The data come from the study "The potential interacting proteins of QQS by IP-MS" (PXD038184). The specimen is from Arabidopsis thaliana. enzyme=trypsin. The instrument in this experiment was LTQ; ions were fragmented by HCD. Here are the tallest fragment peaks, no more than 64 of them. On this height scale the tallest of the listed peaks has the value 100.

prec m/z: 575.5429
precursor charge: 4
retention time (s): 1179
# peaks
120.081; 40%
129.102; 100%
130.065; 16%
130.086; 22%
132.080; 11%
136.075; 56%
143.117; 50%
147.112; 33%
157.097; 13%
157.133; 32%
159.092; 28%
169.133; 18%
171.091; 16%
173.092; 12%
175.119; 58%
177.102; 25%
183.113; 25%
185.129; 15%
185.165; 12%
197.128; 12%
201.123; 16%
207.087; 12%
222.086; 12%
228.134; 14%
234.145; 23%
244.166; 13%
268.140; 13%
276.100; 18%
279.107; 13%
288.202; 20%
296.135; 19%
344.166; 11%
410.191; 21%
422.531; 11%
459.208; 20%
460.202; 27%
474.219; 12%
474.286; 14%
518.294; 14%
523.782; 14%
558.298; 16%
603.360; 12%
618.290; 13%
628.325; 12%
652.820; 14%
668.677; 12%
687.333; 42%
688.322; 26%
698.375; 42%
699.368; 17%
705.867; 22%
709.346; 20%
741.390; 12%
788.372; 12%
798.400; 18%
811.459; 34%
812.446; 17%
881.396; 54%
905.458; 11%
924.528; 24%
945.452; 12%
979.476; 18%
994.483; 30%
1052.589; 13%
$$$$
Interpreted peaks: [(175.119, "y1"), (288.202, "y2"), (474.286, "y3"), (698.375, "y5"), (811.459, "y6"), (924.528, "y7"), (1052.589, "y8"), (798.400, "y13^2"), (668.677, "y17^3"), (296.135, "b2"), (410.191, "b7^2"), (474.219, "b9^2"), (688.322, "b12^2"), (459.208, "b12^3"), (518.294, "y8-17^2"), (268.140, "a2"), (136.075, "immonium Y"), (159.092, "immonium W")]
Best candidate: TH(+57.02)AISHDAGYHQLISHWLR
How sure: 60%
Other candidates: (+57.02)-THAISHDAGYHQLISHWLR (10%)
Positional isomers that this scan does not fully resolve.